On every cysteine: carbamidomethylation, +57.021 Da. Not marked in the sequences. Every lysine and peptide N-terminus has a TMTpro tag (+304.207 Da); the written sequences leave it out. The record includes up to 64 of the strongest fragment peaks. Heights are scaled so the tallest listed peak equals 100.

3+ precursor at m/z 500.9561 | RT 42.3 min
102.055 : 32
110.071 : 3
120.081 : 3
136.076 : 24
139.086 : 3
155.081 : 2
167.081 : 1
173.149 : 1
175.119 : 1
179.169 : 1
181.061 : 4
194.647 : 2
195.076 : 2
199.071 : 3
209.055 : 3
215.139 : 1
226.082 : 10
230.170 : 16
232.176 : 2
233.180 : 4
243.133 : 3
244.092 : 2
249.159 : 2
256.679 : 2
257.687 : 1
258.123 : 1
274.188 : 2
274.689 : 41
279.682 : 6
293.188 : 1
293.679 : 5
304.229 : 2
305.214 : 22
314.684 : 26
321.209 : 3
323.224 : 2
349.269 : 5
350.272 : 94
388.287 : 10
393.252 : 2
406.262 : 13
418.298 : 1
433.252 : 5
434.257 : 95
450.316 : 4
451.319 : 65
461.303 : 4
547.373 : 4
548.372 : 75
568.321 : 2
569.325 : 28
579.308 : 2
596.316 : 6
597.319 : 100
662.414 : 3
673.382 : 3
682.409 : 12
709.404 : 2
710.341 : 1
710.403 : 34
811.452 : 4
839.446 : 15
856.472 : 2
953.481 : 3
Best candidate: EYLENPK, probability 99%
Modifications: only the fixed ones; Chemical formula: C56[13C]14H111N11[15N]4O20; Mass error: -1.1 ppm; Intensity explained: 70%; Bond coverage: 6 of 6; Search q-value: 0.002; Stretches of unproven order: none
Interpreted peaks:
102.055 : 32 Imm-E
110.071 : 3 none
120.081 : 3 none
136.076 : 24 Imm-Y
139.086 : 3 none
155.081 : 2 none
167.081 : 1 none
173.149 : 1 none
175.119 : 1 none
179.169 : 1 none
181.061 : 4 none
194.647 : 2 none
195.076 : 2 none
199.071 : 3 none
209.055 : 3 none
215.139 : 1 internal LE-CO
226.082 : 10 internal EN-H2O
230.170 : 16 none
232.176 : 2 none
233.180 : 4 none
243.133 : 3 internal LE
244.092 : 2 internal EN
249.159 : 2 none
256.679 : 2 none
257.687 : 1 none
258.123 : 1 none
274.188 : 2 none
274.689 : 41 y(2)++
279.682 : 6 none
293.188 : 1 none
293.679 : 5 none
304.229 : 2 none
305.214 : 22 cleaved tag
314.684 : 26 none
321.209 : 3 none
323.224 : 2 none
349.269 : 5 none
350.272 : 94 none
388.287 : 10 none
393.252 : 2 none
406.262 : 13 a(1)
418.298 : 1 none
433.252 : 5 none
434.257 : 95 b(1)
450.316 : 4 none
451.319 : 65 y(1)
461.303 : 4 none
547.373 : 4 none
548.372 : 75 y(2)
568.321 : 2 none
569.325 : 28 a(2)
579.308 : 2 b(2)-H2O
596.316 : 6 none
597.319 : 100 b(2)
662.414 : 3 y(3)
673.382 : 3 none
682.409 : 12 a(3)
709.404 : 2 none
710.341 : 1 none
710.403 : 34 b(3)
811.452 : 4 a(4)
839.446 : 15 b(4)
856.472 : 2 none
953.481 : 3 b(5)

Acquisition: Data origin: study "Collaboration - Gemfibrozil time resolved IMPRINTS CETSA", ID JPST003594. organism=Homo sapiens. Sample details: strain: PC3; fraction: 7. Enzyme used for proteolysis: trypsin. Instrument: Q Exactive, HCD.